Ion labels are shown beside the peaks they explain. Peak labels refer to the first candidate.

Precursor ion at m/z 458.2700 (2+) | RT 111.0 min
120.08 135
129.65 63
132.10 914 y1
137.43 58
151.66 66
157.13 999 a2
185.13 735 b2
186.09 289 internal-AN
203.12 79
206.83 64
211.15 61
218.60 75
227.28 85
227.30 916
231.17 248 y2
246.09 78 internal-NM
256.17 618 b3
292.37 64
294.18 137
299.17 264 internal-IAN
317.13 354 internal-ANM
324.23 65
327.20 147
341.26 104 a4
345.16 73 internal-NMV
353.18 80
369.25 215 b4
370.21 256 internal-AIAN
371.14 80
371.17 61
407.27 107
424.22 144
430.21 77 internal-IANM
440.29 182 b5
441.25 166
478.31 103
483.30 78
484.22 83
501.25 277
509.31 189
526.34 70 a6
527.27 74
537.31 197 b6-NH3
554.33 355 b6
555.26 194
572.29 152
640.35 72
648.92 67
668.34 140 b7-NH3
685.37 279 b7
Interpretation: ALAIANMVL - 0.99
PTMs: none; Calculated monoisotopic mass: 914.5259 Da; Precursor error: -0.5 ppm; Explained intensity: 62%; Measured neutral mass: 914.525 Da; Termini: one end was not made by the enzyme; Residues the ladder does not order: A1-L2

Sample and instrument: In terms of species, the sample is from Arabidopsis thaliana. The sample: strain: Col-0; material: seedlings, 7-day-old; extract: streptavidin pull-down of biotinylated proteins, on-bead trypsin digest. Protein cleavage by trypsin. These are HCD spectra acquired on Orbitrap Exploris 480.